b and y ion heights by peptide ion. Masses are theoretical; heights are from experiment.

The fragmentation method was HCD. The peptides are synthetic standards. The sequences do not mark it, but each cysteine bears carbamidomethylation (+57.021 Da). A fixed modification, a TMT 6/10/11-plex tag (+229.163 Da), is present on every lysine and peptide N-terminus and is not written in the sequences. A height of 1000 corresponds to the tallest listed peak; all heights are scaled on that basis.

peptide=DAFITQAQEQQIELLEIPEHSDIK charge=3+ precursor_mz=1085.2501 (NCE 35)
- 345.197;80 "b1"
- 376.276;290 "y1"
- 414.742;140 "y5²⁺"
- 416.234;110 "b2"
- 479.264;10 "y6²⁺"
- 489.360;430 "y2"
- 527.790;150 "y7²⁺"
- 563.303;360 "b3"
- 584.332;40 "y8²⁺"
- 604.387;140 "y3"
- 676.387;530 "b4"
- 691.419;310 "y4"
- 777.434;260 "b5"
- 828.478;210 "y5"
- 905.493;400 "b6"
- 957.520;70 "y6"
- 976.530;400 "b7"
- 1054.573;1000 "y7"
- 1104.589;320 "b8"
- 1167.657;140 "y8"
- 1233.631;260 "b9"
- 1296.700;100 "y9"
- 1361.690;140 "b10"
- 1409.784;80 "y10"
- 1489.748;70 "b11"
- 1522.868;40 "y11"
- 1602.833;20 "b12"
- 1651.910;40 "y12"
- 1731.875;30 "b13"
- 1764.995;10 "y13"

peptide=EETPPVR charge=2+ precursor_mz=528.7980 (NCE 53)
- 175.119;1000 "y1"
- 274.187;30 "y2"
- 359.213;360 "b1"
- 371.240;60 "y3"
- 468.293;290 "y4"
- 488.255;680 "b2"
- 569.341;90 "y5"
- 589.303;810 "b3"
- 686.356;30 "b4"
- 698.383;30 "y6"

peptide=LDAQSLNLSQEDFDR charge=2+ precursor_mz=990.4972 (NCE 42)
- 175.119;1000 "y1"
- 290.146;70 "y2"
- 343.254;280 "b1"
- 437.214;650 "y3"
- 458.281;890 "b2"
- 529.318;210 "b3"
- 552.241;130 "y4"
- 657.377;250 "b4"
- 681.284;30 "y5"
- 744.409;200 "b5"
- 809.342;10 "y6"
- 857.493;70 "b6"
- 896.374;40 "y7"
- 971.536;120 "b7"
- 1009.458;30 "y8"
- 1084.620;20 "b8"
- 1123.501;20 "y9"
- 1171.652;10 "b9"
- 1236.585;10 "y10"
- 1323.618;20 "y11"
- 1451.676;10 "y12"
- 1522.713;40 "y13"
- 1637.740;10 "y14"

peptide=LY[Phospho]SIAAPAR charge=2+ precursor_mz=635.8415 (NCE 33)
- 175.119;710 "y1"
- 246.156;30 "y2"
- 343.209;720 "y3"
- 343.254;230 "b1"
- 414.246;510 "y4"
- 485.283;260 "y5"
- 586.284;90 "b2"
- 598.367;70 "y6"
- 673.316;140 "b3"
- 685.399;110 "y7"
- 786.400;310 "b4"
- 857.437;580 "b5"
- 928.474;1000 "b6"
- 1025.527;20 "b7"
- 1096.564;210 "b8"

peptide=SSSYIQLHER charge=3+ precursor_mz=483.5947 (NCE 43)
- 175.119;410 "y1"
- 221.114;100 "y3²⁺"
- 304.162;170 "y2"
- 317.202;110 "b1"
- 404.234;250 "b2"
- 441.220;270 "y3"
- 491.266;1000 "b3"
- 554.305;260 "y4"
- 654.330;540 "b4"
- 682.363;230 "y5"
- 767.414;90 "b5"
- 795.447;60 "y6"
- 895.472;40 "b6"

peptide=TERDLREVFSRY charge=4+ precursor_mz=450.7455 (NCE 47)
- 182.081;110 "y1"
- 308.684;220 "b3²⁺"
- 331.218;410 "b1"
- 334.196;170 "b6³⁺"
- 338.182;80 "y2"
- 366.198;1000 "b4²⁺"
- 377.210;140 "b7³⁺"
- 410.233;190 "b8³⁺"
- 422.740;140 "b5²⁺"
- 425.214;450 "y3"
- 460.260;350 "b2"
- 488.267;80 "b10³⁺"
- 535.293;210 "y8²⁺"
- 572.283;610 "y4"
- 671.351;260 "y5"
- 735.378;40 "y11²⁺"
- 800.394;180 "y6"
- 844.473;120 "b5"

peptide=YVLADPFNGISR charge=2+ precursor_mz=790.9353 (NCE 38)
- 175.119;110 "y1"
- 262.151;30 "y2"
- 393.234;370 "b1"
- 432.257;30 "y4"
- 492.302;240 "b2"
- 546.299;20 "y5"
- 605.386;120 "b3"
- 676.423;70 "b4"
- 790.421;1000 "y7"
- 791.450;870 "b5"
- 905.448;20 "y8"
- 976.485;20 "y9"
- 1089.569;30 "y10"
- 1188.637;30 "y11"
- 1206.636;10 "b9"

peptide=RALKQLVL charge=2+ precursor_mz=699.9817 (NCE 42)
- 231.170;120 "y2"
- 344.254;510 "y3"
- 386.271;310 "b1"
- 415.289;70 "y5²⁺"
- 457.308;60 "b2"
- 464.329;230 "b4²⁺"
- 507.350;90 "y7²⁺"
- 528.358;1000 "b5²⁺"
- 570.393;320 "b3"
- 584.900;650 "b6²⁺"
- 634.434;250 "b7²⁺"
- 829.571;90 "y5"
- 927.650;40 "b4"
- 1013.692;150 "y7"